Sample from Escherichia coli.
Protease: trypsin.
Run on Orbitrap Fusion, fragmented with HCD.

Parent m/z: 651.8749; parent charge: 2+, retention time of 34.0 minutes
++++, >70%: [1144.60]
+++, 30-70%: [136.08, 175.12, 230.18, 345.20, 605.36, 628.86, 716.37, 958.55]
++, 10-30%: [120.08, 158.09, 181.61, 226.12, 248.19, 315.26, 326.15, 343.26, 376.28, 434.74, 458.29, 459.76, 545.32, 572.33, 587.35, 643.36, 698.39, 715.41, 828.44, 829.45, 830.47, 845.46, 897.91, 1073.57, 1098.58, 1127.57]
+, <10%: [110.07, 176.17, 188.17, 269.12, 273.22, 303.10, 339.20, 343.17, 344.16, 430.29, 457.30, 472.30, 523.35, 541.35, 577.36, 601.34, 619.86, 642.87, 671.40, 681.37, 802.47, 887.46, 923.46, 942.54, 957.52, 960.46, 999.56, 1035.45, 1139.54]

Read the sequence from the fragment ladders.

For precursor m/z 651.8749 and charge 2+: neutral mass 1301.735 Da.

y ions: C-terminus first, starting mass water plus a proton (19.018):
y1 175.12: +156.10 = R
y 601.34: +426.22 = a gap that this step does not resolve
y 698.39: +97.05 = P
y 845.46: +147.07 = F
y 958.55: +113.09 = L/I
Gap between the last y ion and the whole peptide (MH+): 344.19 = D with the terminal +229.16

For the b series, read from the N-terminus and start from a proton (1.007):
b1 345.20: +344.19 = D with the terminal +229.16
b2 458.29: +113.09 = L/I
b3 605.36: +147.07 = F
b5 830.47: +225.11 = a mass that would fit P + Q

Given the precursor mass, the b ion at 830.47 and the y ion at 601.34 break bonds that are 128.06 apart: Q
Given the precursor mass, the b ion at 830.47 and the y ion at 175.12 break bonds that are 298.16 apart: a gap that this step does not resolve

The steps fix [+229.1629]-DLFPQ<gap 298.16>R, where a mass stands for residues that they leave open. Leu and Ile weigh the same, so both are written L.

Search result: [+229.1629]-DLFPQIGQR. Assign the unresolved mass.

298.16 = IGQ (calculated 298.164)
The whole peptide comes to 1301.729 Da, against 1301.735 measured.

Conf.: confident
Matched peaks: 120.08 is imm F, 158.09 is y_1-NH3, 175.12 is y_1, 339.20 is int PQI, 343.17 is y_3-NH3, 345.20 is b_1, 430.29 is a_2, 458.29 is b_2, 577.36 is a_3, 587.35 is b_3-H2O, 601.34 is y_5, 605.36 is b_3, 642.87 is precursor-H2O++, 643.36 is precursor-NH3++, 681.37 is y_6-NH3, 698.39 is y_6, 802.47 is a_5, 828.44 is y_7-NH3, 830.47 is b_5, 845.46 is y_7, 958.55 is y_8